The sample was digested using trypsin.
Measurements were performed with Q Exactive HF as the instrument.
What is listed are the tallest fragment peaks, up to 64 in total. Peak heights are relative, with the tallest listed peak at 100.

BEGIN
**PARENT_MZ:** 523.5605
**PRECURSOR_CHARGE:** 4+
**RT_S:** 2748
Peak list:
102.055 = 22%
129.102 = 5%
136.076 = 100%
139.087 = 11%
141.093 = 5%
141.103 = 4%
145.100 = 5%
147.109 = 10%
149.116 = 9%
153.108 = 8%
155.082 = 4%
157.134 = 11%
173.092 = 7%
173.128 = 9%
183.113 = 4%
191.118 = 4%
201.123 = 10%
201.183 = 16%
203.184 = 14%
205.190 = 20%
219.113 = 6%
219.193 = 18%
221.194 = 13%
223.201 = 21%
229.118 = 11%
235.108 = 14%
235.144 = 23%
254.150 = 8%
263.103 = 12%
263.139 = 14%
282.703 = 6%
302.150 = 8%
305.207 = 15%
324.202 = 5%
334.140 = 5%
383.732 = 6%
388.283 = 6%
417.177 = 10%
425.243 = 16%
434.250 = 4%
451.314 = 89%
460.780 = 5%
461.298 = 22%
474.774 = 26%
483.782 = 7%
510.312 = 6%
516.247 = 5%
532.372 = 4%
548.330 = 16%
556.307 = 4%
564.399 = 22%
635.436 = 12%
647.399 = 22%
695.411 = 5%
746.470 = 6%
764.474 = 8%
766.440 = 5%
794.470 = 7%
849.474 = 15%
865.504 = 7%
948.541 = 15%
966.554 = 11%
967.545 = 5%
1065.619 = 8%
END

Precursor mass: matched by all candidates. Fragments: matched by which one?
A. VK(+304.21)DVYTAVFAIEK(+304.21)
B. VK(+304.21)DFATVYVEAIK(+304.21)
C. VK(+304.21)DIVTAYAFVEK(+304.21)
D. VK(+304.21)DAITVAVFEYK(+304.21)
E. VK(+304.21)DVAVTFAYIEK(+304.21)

B, namely VK(+304.21)DFATVYVEAIK(+304.21). Compare the matched b and y ions: 6 for A, 13 for B, 4 for C, 4 for D and 5 for E.

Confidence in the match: 0.99
Assigned peaks:
Y immonium: 136.076
y1: 451.314
b6-H2O(2+): 474.774
int. VY-CO: 235.144
y2: 564.399
b3: 647.399
E immonium: 102.055
int. K(+304.21)D: 548.330
b6-H2O: 948.541
int. DF-CO: 235.108
int. VY: 263.139
y3: 635.436
int. DF: 263.103
b6: 966.554
int. VE: 229.118
int. TV: 201.123
int. TV-CO: 173.128
y4: 764.474
b7: 1065.619
b6(2+): 483.782
int. AT: 173.092
b4: 794.470
b5: 865.504
y2(2+): 282.703
int. FA: 219.113
y4-H2O: 746.470
int. K(+304.21)DFA: 766.440
int. DFA: 334.140
b3(2+): 324.202
int. AT-H2O: 155.082
b2: 532.372
int. FA-CO: 191.118
int. TV-H2O: 183.113